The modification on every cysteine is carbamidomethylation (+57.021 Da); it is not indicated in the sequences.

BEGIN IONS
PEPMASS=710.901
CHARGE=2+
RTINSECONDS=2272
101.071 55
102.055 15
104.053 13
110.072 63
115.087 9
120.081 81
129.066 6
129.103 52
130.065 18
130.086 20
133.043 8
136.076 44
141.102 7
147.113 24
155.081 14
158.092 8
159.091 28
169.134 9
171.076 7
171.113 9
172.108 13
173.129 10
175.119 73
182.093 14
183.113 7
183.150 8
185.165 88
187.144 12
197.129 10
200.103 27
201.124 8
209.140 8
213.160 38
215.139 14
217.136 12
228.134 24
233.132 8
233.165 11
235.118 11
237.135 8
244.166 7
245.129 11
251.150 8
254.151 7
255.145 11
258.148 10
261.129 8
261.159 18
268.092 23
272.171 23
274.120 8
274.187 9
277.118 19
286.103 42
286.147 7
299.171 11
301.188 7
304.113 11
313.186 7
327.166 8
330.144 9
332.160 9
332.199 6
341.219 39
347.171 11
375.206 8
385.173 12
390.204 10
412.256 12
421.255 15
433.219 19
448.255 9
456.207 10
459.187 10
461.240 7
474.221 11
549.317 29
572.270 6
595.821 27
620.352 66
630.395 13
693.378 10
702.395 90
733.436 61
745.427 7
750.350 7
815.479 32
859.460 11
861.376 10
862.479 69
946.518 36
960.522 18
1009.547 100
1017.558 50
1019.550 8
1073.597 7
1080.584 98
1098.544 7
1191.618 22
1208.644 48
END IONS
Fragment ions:
- 175.119: y1 +R
- 274.187: y2 +V
- 421.255: y3 +F
- 549.317: y4 +Q
- 620.352: y5 +A
- 733.436: y6 +L
- 862.479: y7 +E
- 1009.547: y8 +F
- 1080.584: y9 +A
- 1208.644: y10 +Q
- 213.160: b2 +IV
- 341.219: b3 +Q
- 412.256: b4 +A
- 158.092: y1-NH3
- 1191.618: y10-NH3
- 595.821: y10-H2O++
- 185.165: a2
- 702.395: parent-NH3++
- 172.108: QA-CO internal
- 200.103: QA internal
- 228.134: VQ internal
- 277.118: FE internal
- 299.171: VQA internal
- 313.186: LAQ internal
- 347.171: QAF internal
- 375.206: QFV internal
- 390.204: FEL internal
- 461.240: AFEL internal
- 101.071: imm. Q
- 102.055: imm. E
- 120.081: imm. F
Assignment: IVQAFELAQFVR
Estimated probability: 0.99
Chemical formula: C67H105N17O17 | Bond coverage: 10 of 11 | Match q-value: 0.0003 | Measured neutral mass: 1419.787 Da | Residues the ladder does not order: I1-V2

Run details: The origin of the sample is Trichuris suis. Enzyme used for proteolysis: trypsin. The instrument used was Q Exactive.